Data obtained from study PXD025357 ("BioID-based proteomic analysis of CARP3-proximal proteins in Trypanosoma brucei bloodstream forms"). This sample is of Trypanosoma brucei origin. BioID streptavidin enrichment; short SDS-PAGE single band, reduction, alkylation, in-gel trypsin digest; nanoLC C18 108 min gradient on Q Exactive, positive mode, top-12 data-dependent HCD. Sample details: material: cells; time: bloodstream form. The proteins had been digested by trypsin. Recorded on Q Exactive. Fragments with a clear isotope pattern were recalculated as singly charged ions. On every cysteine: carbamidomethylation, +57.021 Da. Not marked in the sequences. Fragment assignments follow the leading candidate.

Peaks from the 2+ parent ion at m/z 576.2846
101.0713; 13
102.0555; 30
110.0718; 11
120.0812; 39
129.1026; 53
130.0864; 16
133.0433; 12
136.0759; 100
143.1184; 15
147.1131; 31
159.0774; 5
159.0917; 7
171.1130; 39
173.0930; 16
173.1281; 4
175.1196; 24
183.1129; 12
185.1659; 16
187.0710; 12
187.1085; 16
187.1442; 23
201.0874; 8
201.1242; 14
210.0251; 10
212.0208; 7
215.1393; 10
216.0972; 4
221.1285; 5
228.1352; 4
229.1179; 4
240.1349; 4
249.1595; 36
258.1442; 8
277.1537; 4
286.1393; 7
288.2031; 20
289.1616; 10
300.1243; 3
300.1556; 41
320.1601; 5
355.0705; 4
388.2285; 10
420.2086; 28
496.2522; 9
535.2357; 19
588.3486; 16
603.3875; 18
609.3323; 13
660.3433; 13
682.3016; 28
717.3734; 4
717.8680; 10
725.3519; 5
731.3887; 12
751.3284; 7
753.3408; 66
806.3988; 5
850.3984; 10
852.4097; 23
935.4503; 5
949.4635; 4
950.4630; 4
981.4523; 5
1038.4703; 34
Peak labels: 147.1131 y1 | 420.2086 y4 | 535.2357 y5 | 682.3016 y6 | 753.3408 y7 | 852.4097 y8 | 981.4523 y9 | 1038.4703 y10 | 171.1130 b2 | 300.1556 b3 | 129.1026 y1-H2O | 130.0864 y1-NH3 | 258.1442 y2-H2O | 143.1184 a2 | 286.1393 GEV internal | 102.0555 E immonium | 120.0812 F immonium
Possible sequences:
- LGEVAFDSGEK [0.99]
Modifications: none
Monoisotopic mass: 1150.5506 Da
Protein's organism: Trypanosoma brucei
Neutral mass: 1150.555 Da